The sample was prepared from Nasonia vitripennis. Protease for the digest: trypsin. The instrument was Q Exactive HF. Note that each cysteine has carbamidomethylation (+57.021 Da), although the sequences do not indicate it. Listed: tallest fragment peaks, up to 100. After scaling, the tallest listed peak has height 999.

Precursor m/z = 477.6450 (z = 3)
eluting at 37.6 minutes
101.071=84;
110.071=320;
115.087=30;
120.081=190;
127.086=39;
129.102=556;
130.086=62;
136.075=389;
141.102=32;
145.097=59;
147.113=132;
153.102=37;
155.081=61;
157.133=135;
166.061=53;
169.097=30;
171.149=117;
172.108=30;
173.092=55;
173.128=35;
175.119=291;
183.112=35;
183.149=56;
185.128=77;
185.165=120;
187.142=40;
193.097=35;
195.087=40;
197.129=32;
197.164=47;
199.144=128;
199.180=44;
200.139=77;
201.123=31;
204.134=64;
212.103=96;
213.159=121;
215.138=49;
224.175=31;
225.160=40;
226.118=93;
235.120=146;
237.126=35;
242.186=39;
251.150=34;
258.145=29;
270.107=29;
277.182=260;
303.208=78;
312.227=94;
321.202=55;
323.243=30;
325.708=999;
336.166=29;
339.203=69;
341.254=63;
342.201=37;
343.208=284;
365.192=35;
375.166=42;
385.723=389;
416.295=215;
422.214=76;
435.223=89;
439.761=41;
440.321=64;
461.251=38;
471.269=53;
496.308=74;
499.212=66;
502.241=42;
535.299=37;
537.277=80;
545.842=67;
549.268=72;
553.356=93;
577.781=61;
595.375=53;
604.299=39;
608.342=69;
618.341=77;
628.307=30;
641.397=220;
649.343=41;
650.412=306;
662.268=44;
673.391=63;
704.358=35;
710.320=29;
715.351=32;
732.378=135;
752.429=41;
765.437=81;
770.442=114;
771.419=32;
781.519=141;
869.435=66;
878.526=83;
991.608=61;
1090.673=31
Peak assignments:
- 175.119: y1
- 303.208: y2
- 416.295: y3
- 553.356: y4
- 277.182: y4^2
- 650.412: y5
- 325.708: y5^2
- 765.437: y6
- 878.526: y7
- 439.761: y7^2
- 991.608: y8
- 496.308: y8^2
- 1090.673: y9
- 545.842: y9^2
- 595.375: y10^2
- 242.186: b2
- 341.254: b3
- 440.321: b4
- 781.519: b7
- 200.139: y3-17^2
- 224.175: b2-18
- 225.160: b2-17
- 323.243: b3-18
- 312.227: internal-LVV
- 342.201: internal-IID
- 110.071: H immonium
Shortlist:
  KLVVIIDPHIKR, 99%
Modified residues: none
Chemical formula: C67H119N19O15
Calculated monoisotopic mass: 1429.9133 Da
Error: -0.1 ppm
Cleavages seen: 10 of 11
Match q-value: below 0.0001